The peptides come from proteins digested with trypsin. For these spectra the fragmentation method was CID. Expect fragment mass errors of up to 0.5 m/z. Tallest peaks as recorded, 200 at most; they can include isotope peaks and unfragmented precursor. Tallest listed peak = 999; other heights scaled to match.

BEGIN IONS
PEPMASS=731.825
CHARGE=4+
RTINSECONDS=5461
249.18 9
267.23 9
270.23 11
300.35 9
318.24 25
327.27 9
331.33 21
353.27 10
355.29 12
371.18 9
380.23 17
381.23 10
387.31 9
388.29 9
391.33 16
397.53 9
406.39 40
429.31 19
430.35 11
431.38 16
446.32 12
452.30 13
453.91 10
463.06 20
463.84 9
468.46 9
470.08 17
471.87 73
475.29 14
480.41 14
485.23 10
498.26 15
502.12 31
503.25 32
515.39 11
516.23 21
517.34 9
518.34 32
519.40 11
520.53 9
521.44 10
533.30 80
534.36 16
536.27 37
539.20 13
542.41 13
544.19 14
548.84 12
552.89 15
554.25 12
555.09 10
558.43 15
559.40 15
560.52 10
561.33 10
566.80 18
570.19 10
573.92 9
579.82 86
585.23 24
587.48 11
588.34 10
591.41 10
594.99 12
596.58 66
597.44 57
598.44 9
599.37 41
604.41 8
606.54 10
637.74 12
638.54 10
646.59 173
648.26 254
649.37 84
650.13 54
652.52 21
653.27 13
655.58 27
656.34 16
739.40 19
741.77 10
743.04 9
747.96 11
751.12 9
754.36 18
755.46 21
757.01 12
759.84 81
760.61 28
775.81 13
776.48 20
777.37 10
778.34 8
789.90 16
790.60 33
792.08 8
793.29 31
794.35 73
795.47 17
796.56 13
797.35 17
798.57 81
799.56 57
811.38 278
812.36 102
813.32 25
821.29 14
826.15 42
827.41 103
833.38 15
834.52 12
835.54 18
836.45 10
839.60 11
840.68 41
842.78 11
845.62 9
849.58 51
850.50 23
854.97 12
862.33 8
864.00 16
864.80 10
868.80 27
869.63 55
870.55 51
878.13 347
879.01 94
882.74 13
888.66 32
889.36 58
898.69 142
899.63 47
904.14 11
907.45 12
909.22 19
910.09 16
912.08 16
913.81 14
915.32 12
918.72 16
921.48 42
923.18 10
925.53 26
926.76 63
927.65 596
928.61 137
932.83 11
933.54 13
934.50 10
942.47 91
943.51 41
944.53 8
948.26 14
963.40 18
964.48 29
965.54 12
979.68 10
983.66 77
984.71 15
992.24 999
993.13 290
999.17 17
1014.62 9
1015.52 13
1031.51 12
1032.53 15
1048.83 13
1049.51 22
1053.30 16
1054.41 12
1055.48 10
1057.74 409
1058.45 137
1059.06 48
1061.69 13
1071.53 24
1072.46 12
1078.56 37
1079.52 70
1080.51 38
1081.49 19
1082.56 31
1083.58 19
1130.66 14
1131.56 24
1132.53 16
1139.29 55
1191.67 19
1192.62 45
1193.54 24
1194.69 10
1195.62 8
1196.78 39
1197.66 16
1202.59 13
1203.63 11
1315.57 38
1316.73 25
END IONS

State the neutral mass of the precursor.
2923.271 Da = 4 × (m/z − 1.00728).

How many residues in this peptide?
Its length is 26 residues.

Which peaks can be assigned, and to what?
ion	m/z
y3	318.24
y5	533.30
y6	648.26
y7	811.38
y8	942.47
y9	1071.53
b13++	755.46
b16++	878.13
b17++	927.65
b18++	992.24
b19++	1057.74
b20+++	759.84
b21++	1196.78
b22+++	827.41
y5-NH3	516.23
y7-NH3	794.35
b11-NH3	1192.62
b16-H2O+++	579.82
y5-NH3 isotope	517.34
y5 isotope	534.36
y6 isotope	649.37
y7-NH3 isotope	795.47
y7 isotope	812.36
y8 isotope	943.51
y9 isotope	1072.46
b11-NH3 isotope	1193.54

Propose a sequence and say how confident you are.
KFDPADPYSTSHYSTGVEMYDSQGNK
ID confidence: high, 99%